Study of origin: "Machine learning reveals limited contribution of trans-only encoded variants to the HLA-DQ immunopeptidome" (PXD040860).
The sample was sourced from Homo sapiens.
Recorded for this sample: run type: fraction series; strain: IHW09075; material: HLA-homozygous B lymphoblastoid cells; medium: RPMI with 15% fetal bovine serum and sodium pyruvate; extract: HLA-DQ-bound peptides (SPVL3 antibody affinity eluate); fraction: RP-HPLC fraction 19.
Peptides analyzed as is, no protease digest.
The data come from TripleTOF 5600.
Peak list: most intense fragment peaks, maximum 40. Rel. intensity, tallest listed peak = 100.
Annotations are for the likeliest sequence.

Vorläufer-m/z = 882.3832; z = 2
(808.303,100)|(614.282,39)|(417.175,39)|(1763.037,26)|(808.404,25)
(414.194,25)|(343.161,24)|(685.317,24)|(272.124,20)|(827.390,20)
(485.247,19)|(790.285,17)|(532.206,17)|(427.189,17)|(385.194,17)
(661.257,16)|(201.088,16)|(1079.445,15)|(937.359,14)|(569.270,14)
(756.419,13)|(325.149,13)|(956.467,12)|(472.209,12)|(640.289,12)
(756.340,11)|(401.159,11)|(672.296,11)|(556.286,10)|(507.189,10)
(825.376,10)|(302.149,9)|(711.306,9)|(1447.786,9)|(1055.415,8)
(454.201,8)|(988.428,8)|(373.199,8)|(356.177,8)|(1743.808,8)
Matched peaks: 808.303 [y7], 937.359 [y8], 1079.445 [y10], 201.088 [b2], 272.124 [b3], 401.159 [b4], 472.209 [b5], 614.282 [b7], 685.317 [b8], 756.340 [b9], 827.390 [b10], 956.467 [b11], 790.285 [y7-H2O], 454.201 [b5-H2O], 302.149 [PGF internal], 343.161 [AEAA internal], 417.175 [PGFD internal], 532.206 [PGFDD internal], 661.257 [PGFDDE internal]
Top candidate: AEAEAAAAAAEPGFDDEE
Reliability: high, 90%
Chemical formula: C73H106N18O33
Precursor error: +19.8 ppm
Matched intensity: 60%
Bonds covered: 9 of 17
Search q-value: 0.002
Protein's organism: Homo sapiens
Residues the ladder does not order: A1-E2, P12-E18